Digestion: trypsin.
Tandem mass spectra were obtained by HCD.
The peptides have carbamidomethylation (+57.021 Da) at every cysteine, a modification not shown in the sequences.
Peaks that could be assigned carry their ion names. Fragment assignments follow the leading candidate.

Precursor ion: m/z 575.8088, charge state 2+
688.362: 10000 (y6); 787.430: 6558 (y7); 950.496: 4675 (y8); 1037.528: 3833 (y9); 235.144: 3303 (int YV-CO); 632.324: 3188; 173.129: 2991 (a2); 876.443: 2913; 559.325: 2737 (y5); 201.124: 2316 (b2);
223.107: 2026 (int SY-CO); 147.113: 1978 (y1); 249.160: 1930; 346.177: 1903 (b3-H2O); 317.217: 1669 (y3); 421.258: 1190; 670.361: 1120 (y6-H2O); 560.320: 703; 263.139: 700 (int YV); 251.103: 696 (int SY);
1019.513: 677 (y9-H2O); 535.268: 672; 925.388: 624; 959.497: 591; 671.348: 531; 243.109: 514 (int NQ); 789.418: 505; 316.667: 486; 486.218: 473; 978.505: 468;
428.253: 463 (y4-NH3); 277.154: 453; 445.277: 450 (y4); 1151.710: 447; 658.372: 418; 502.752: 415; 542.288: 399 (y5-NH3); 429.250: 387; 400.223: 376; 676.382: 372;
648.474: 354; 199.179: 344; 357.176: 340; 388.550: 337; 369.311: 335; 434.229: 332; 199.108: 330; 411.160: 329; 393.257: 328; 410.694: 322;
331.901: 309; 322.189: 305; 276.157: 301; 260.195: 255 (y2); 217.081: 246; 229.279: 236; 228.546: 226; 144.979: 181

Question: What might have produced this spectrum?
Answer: {"LSYVENQGLK": "99%"}

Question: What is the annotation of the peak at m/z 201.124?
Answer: The signal at m/z 201.124 corresponds to b2, namely the first 2 residues (LS), charge 1+.

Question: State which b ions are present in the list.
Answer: b2.

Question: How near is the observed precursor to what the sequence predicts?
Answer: From the calculated m/z, 575.8088, an error of +0.1 ppm follows.